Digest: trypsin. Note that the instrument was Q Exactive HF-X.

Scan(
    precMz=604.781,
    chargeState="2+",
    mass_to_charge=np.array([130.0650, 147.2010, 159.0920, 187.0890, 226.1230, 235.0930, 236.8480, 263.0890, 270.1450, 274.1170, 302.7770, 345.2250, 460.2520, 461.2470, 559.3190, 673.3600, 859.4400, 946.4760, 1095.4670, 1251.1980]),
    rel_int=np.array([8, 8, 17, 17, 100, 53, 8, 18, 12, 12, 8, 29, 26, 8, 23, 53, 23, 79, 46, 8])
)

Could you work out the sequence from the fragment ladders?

Precursor (2+) at m/z 604.781: neutral mass 1207.547 Da.

y ladder, read from the C-terminal end, beginning with water plus a proton (19.018):
y ion 345.2250: +326.2072 = an unassigned stretch
y ion 460.2520: +115.0270 = D
y ion 559.3190: +99.0670 = V
y ion 673.3600: +114.0410 = N
y ion 859.4400: +186.0800 = W
y ion 946.4760: +87.0360 = S
y ion 1095.4670: +148.9910 = C(+45.99)
Subtract the last y ion from the whole peptide (MH+): 113.09 = L/I

The steps fix LC(+45.99)SWNVD[326.2072 Da], where a mass stands for residues that they leave open. Mass does not tell L from I, so L stands for either.

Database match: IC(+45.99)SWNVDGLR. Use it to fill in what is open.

326.2072: GLR, 326.207 by calculation
Peptide mass: 1207.548 Da (calculated).

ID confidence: 99%
Peak identities:
| m/z | ion |
|---|---|
| 159.09 | imm W |
| 235.09 | a2 |
| 263.09 | b2 |
| 274.12 | int(SW) |
| 345.23 | y3 |
| 460.25 | y4 |
| 559.32 | y5 |
| 673.36 | y6 |
| 859.44 | y7 |
| 946.48 | y8 |
| 1095.47 | y9 |